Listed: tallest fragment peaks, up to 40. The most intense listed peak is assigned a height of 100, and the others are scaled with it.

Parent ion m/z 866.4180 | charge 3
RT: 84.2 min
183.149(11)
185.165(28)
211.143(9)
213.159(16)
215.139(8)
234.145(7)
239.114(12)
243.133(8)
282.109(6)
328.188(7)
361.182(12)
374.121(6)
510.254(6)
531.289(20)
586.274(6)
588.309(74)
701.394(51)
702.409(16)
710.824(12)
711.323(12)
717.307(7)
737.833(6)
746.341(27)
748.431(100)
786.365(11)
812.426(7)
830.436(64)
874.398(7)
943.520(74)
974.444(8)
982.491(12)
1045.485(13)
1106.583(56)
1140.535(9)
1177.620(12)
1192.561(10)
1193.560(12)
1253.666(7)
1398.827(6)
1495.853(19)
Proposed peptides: {"VLDEEMKEAFNNAYLELGGLGER": "90%"}
Backbone bonds with an ion: 15 of 22
Fragment matches:
185.165 a2
213.159 b2
215.139 internal LE-CO
243.133 internal LE
328.188 b3
361.182 y3
374.121 internal DEE
531.289 y5
586.274 b5
588.309 y6
701.394 y7
710.824 b12 2+
711.323 b12 2+ 13C
717.307 b6
737.833 b13-NH3 2+
746.341 b13 2+
830.436 y8
943.520 y9
974.444 b8
1045.485 b9
1106.583 y10
1177.620 y11
1192.561 b10
1193.560 b10 13C

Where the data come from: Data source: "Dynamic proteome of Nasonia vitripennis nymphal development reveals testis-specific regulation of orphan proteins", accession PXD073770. The specimen is from Nasonia vitripennis. Digest: trypsin. The instrument in this experiment was Q Exactive HF.